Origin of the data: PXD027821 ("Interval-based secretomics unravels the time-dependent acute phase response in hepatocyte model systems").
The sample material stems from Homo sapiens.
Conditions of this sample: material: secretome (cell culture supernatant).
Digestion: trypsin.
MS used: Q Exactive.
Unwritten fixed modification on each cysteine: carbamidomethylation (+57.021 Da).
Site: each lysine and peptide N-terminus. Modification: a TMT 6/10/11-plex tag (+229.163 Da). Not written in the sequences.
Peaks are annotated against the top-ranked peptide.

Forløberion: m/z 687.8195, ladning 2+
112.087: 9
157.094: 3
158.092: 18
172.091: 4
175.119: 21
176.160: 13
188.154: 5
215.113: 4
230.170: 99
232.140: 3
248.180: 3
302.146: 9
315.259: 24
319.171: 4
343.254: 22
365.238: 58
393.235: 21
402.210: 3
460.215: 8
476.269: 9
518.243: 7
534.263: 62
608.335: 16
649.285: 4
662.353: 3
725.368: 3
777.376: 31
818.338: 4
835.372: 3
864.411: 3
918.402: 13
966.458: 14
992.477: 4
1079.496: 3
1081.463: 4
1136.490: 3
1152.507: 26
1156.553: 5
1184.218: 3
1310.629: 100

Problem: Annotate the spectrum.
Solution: y1 +R 175.119; y2 +G 232.140; y3 +S 319.171; y5 +SQ 534.263; y6 +D 649.285; y7 +W 835.372; b1 +Y 393.235; y1-NH3 158.092; y2-NH3 215.113; y3-NH3 302.146; y7-NH3 818.338; y8-CH4SO 918.402; b2-CH4SO 476.269; b3-CH4SO 662.353; b4-CH4SO 777.376; b5-CH4SO 864.411; b7-CH4SO 1079.496; a1 365.238; imm R-NH3 112.087; tag ion 230.170

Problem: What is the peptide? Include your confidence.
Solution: YM(ox)WDSQSGR
Confidence in the match: high
Close rivals: none

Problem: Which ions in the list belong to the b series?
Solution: b1.

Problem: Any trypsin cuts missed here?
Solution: None present.